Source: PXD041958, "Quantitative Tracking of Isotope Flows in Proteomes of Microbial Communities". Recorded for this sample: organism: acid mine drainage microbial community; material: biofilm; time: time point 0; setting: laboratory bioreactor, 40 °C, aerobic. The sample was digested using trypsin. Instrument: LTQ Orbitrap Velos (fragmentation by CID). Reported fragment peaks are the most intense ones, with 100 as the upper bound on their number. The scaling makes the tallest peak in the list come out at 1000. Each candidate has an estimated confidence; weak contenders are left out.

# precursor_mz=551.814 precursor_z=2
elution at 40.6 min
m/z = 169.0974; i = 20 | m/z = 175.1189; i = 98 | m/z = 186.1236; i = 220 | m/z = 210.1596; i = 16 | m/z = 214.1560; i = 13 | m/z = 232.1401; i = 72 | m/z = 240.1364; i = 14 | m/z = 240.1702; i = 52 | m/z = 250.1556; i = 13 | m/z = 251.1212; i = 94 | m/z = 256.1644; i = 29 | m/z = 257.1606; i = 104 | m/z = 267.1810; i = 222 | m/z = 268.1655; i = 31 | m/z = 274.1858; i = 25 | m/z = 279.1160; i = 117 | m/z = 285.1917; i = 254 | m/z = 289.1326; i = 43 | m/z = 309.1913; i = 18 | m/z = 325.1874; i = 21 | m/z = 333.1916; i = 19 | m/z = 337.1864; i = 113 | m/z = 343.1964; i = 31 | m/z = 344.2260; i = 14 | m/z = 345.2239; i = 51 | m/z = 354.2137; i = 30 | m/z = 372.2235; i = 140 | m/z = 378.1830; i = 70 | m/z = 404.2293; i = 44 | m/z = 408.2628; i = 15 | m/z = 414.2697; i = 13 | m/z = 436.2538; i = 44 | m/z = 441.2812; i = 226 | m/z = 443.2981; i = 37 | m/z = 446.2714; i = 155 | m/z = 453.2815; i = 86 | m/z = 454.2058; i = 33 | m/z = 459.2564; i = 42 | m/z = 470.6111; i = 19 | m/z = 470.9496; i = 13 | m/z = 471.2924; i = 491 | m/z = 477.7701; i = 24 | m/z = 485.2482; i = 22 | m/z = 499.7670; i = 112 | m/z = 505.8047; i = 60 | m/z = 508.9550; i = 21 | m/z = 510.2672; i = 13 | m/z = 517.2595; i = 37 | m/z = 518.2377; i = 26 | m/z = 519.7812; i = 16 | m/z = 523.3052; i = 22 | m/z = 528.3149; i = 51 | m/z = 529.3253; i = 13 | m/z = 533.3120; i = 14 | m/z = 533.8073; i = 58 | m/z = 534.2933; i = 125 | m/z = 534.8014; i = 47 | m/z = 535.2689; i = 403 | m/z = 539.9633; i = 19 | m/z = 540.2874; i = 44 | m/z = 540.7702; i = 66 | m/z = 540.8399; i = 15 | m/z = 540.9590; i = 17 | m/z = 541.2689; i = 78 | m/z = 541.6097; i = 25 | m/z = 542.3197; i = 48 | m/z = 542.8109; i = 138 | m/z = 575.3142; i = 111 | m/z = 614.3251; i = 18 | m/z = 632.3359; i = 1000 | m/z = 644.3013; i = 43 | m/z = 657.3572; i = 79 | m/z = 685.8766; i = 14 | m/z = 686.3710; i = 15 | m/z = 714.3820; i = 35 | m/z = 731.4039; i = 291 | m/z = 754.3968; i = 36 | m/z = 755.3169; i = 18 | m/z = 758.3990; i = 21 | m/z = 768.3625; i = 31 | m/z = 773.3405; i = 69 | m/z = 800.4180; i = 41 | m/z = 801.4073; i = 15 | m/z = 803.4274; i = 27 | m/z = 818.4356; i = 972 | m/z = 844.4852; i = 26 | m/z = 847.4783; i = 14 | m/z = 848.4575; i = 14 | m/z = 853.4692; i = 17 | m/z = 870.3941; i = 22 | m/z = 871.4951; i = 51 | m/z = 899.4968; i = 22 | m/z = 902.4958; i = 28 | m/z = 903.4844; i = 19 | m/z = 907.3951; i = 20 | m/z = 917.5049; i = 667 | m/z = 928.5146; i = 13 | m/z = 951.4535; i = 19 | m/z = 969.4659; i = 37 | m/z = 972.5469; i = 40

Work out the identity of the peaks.
175.1189 (y1 +R), 232.1401 (y2 +G), 345.2239 (y3 +I), 446.2714 (y4 +T), 575.3142 (y5 +E), 632.3359 (y6 +G), 731.4039 (y7 +V), 818.4356 (y8 +S), 917.5049 (y9 +V), 459.2564 (y9++), 523.3052 (y10++ +K), 186.1236 (b2 +GK), 285.1917 (b3 +V), 372.2235 (b4 +S), 471.2924 (b5 +V), 528.3149 (b6 +G), 657.3572 (b7 +E), 758.3990 (b8 +T), 871.4951 (b9 +I), 928.5146 (b10 +G), 614.3251 (y6-H2O), 714.3820 (y7-NH3), 800.4180 (y8-H2O), 801.4073 (y8-NH3), 899.4968 (y9-H2O), 169.0974 (b2-NH3), 267.1810 (b3-H2O), 268.1655 (b3-NH3), 354.2137 (b4-H2O), 453.2815 (b5-H2O), 853.4692 (b9-H2O), 344.2260 (a4), 443.2981 (a5), 542.8109 (p-H2O++), 343.1964 (int. VSVG), 414.2697 (int. KVSV)

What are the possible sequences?
GKVSVGETIGR
Confidence in the match: secure, 99%
Alternative assignments: nothing close

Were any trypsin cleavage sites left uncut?
The chain stayed uncut after K2, which makes 1.

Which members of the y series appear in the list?
y1, y2, y3, y4, y5, y6, y7, y8, y9 and y10.

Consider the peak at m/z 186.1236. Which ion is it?
The annotation at m/z 186.1236 is b2, which stands for the first 2 residues (GK), charge 1+.

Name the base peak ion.
m/z 632.3359 is labelled y6, which refers to the last 6 residues (GETIGR), charge 1+.